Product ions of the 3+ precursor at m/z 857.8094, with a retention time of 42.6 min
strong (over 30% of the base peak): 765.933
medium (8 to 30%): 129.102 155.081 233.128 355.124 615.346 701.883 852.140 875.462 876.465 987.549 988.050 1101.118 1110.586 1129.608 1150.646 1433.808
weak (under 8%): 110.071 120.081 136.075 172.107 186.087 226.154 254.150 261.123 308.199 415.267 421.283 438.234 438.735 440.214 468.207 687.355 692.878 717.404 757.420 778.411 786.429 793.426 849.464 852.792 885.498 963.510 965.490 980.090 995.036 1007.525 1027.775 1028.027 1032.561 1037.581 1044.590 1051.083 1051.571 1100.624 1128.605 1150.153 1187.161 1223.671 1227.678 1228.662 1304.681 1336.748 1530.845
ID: QAGDLLPTVITVYKDKSFSFITK
Confidence: 60%
Matched peaks:
mz,ion
120.081,immonium F
129.102,y1-H2O+
136.075,immonium Y
172.107,a2+
355.124,b4-NH3+
468.207,b5-NH3+
778.411,b8-H2O+
852.140,precursor-NH3+++
987.549,y17++
1032.561,b19++
1100.624,y19++
1101.118,y19++ 13C
Likely co-fragmented peptide: KTGKPFFLYLAFPAPHGNLVVPGVPYPSGGGLK, charge 4, m/z 857.23; its peaks: b4+ 415.267, y7+ 615.346, y9+ 875.462, y12+ 1128.605, y13+ 1227.678

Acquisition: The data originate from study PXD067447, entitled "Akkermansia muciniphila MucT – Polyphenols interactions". Organism(s): Akkermansia muciniphila ATCC BAA-835. Experimental condition: strain: MucT (ATCC BAA-835); material: cells; medium: basal medium; treatment: vehicle control; time: 21 h. Proteins were digested with trypsin. Mass spectrometer: Orbitrap Exploris 480. Fragmentation method: HCD.